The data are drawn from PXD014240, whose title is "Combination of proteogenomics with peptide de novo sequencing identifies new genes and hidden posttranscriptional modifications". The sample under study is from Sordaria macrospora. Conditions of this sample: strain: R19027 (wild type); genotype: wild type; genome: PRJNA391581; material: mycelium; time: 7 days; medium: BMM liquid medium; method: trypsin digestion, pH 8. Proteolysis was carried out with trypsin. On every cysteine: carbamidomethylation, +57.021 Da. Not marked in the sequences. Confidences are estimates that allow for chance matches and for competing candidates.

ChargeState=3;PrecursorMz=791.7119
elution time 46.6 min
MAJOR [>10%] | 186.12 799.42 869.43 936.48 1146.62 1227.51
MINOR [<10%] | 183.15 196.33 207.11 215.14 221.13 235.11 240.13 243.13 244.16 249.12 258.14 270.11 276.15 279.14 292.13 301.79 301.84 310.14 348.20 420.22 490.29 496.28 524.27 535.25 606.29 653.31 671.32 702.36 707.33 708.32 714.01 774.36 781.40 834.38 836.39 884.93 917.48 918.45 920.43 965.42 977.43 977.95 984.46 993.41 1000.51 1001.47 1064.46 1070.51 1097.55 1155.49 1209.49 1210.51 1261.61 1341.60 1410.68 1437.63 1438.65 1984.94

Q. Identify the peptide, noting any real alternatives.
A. YAGKDATEEFDPIHPPDTLEK
Assignment confidence: confident

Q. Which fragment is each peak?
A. 186.12 = int. GK, 207.11 = a_2, 215.14 = int. TL, 235.11 = b_2, 243.13 = int. LE, 258.14 = y_2-H2O, 276.15 = y_2, 292.13 = b_3, 310.14 = int. PPD, 348.20 = int. PIH, 420.22 = b_4, 490.29 = y_4, 524.27 = int. PPDTL, 535.25 = b_5, 606.29 = b_6, 653.31 = int. PPDTLE, 702.36 = y_6, 707.33 = b_7, 781.40 = y_7-H2O, 799.42 = y_7, 936.48 = y_8, 965.42 = b_9, 1146.62 = y_10, 1209.49 = b_11-H2O, 1227.51 = b_11

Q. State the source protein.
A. L-lactate dehydrogenase (cytochrome) (SMACR_00944, A0A8S8ZPE8), residues 49 to 69.

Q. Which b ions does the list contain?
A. b2, b3, b4, b5, b6, b7, b9 and b11.